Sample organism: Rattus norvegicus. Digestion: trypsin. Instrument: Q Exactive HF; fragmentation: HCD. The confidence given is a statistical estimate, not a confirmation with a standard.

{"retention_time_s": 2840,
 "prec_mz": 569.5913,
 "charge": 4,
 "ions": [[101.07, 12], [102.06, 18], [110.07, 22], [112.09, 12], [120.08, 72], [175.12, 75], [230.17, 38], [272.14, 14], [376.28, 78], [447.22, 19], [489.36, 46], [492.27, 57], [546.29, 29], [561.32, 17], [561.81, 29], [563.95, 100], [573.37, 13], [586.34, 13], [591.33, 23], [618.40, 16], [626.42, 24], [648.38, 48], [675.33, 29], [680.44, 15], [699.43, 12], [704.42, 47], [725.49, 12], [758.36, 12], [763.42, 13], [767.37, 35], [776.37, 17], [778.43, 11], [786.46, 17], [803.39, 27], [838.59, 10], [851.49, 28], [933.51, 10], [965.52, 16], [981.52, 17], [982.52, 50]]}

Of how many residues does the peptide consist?
Length: 16 residues.

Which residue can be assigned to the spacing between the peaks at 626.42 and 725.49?
The match is valine (V): gap 99.07, residue mass 99.07.

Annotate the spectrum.
376.28 = y1 +K(tmt) | 489.36 = y2 +L | 626.42 = y3 +H | 725.49 = y4 +V | 573.37 = y8 2+ | 680.44 = y10 2+ +TL | 447.22 = b2 +(tmt)-GC(cam) | 546.29 = b3 +V | 675.33 = b4 +E | 803.39 = b5 +Q | 101.07 = imm(Q) | 102.06 = imm(E) | 110.07 = imm(H) | 230.17 = whole tag

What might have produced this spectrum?
(tmt)-GC(cam)VEQLTLGHLLVHLK(tmt) [0.99]

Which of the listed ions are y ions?
y1, y2, y3, y4, y8 and y10.